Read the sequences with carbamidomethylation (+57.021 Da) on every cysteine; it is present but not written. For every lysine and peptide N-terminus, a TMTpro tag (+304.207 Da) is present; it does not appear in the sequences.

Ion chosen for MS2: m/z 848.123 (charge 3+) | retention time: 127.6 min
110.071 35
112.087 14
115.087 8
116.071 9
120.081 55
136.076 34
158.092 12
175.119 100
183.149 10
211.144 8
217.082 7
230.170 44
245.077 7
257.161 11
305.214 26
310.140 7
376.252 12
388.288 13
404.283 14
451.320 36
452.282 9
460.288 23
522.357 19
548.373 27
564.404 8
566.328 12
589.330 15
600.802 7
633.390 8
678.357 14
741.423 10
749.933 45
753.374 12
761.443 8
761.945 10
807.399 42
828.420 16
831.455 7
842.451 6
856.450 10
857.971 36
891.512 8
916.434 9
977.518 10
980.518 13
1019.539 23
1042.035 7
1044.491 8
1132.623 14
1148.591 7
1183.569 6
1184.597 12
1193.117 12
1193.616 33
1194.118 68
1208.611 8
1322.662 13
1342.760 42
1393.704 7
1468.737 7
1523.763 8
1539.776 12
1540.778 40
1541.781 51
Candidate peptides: {"FNFDTDRPLLSTLEESVVR": "very high"}
PTMs: only the fixed ones
Intensity explained: 45%
Order not shown by the fragments: F3-D4, T5-D6, P8-L9, S11-T12, L13-E14, S16-V18
Peaks accounted for: 175.119 y1; 460.288 y4; 589.330 y5; 831.455 y7; 1019.539 y9; 1132.623 y10; 1342.760 y12; 749.933 y13 2+; 857.971 y15 2+; 452.282 b1; 566.328 b2; 828.420 b4; 1044.491 b6; 600.802 b7 2+; 856.450 b12 2+; 977.518 b14 2+; 1042.035 b15 2+; 158.092 y1-NH3; 257.161 y2-NH3; 741.423 y13-NH3 2+; 1183.569 b7-NH3; 1393.704 b9-NH3; 842.451 precursor-NH3 3+; 183.149 internal-PL-CO; 211.144 internal-PL; 217.082 internal-DT; 112.087 imm R-NH3; 120.081 imm F; 305.214 whole tag

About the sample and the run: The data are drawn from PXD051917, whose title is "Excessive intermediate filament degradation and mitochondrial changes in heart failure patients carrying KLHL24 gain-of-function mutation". The sample is from Homo sapiens. Proteins were digested with trypsin. Instrument = Orbitrap Exploris 480; fragmentation = HCD.